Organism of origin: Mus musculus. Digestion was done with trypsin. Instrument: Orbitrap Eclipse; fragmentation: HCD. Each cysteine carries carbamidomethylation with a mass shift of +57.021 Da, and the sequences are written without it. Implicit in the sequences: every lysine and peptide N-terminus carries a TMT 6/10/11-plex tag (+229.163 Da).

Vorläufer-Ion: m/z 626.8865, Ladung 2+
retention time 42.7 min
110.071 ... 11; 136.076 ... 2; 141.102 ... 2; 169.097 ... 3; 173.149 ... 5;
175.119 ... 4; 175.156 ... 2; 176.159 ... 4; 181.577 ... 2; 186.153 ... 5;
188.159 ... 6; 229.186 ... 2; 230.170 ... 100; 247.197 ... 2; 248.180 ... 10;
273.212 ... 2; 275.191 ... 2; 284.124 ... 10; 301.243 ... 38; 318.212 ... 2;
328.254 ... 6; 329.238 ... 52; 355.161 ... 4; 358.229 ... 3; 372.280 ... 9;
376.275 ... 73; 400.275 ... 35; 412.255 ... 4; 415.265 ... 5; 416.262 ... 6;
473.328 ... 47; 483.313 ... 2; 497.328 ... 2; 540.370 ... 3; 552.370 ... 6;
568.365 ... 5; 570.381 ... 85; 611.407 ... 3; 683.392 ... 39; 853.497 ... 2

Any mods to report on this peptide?
No, there is none to report.

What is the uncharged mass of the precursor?
1251.758 Da, i.e. (m/z − 1.00728) × 2.

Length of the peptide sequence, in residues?
Peptide length = 8 residues.

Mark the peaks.
mz,ion
376.275,y1 +K
473.328,y2 +P
570.381,y3 +P
853.497,y6 +PAD
329.238,b1 +V
400.275,b2 +A
497.328,b3 +P
568.365,b4 +A
683.392,b5 +D
552.370,y3-H2O
301.243,a1
372.280,a2
540.370,a4
141.102,internal-AP-CO
169.097,internal-AP
284.124,internal-PAD
355.161,internal-APAD
230.170,cleaved tag

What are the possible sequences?
VAPADPPK
P(correct): 99%

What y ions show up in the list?
y1, y2, y3 and y6.